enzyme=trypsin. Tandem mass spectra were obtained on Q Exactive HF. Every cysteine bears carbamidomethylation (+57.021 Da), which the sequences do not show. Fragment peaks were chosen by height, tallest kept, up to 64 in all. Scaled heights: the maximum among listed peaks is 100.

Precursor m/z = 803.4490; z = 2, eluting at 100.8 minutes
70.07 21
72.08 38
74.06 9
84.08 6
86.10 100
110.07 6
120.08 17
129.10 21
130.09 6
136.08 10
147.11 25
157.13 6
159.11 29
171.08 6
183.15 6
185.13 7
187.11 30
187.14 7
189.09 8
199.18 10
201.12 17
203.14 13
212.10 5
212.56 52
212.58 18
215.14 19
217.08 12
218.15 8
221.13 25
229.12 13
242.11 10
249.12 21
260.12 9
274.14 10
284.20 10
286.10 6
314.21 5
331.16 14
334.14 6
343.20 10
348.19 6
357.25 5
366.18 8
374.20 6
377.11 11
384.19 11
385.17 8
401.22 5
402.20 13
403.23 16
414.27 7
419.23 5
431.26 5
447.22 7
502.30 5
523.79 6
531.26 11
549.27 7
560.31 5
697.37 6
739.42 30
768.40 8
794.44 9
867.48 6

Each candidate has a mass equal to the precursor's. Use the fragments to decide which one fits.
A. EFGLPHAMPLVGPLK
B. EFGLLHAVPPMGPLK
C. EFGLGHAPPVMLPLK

B (EFGLLHAVPPMGPLK). b and y ion matches: 5 for A, 11 for B and 4 for C.

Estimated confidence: 99%
Explained peaks: y1 at 147.11, y3 at 357.25, y4 at 414.27, y7 at 739.42, y10 2+ at 523.79, b3 at 334.14, b4 at 447.22, b5 at 560.31, b6 at 697.37, b7 at 768.40, b8 at 867.48, y1-H2O at 129.10, y1-NH3 at 130.09, a2 at 249.12, a4 at 419.23, precursor-H2O 2+ at 794.44, internal GLL at 284.20, internal FGLL at 431.26, imm. P at 70.07, imm. V at 72.08, imm. K-NH3 at 84.08, imm. L/I at 86.10, imm. H at 110.07, imm. F at 120.08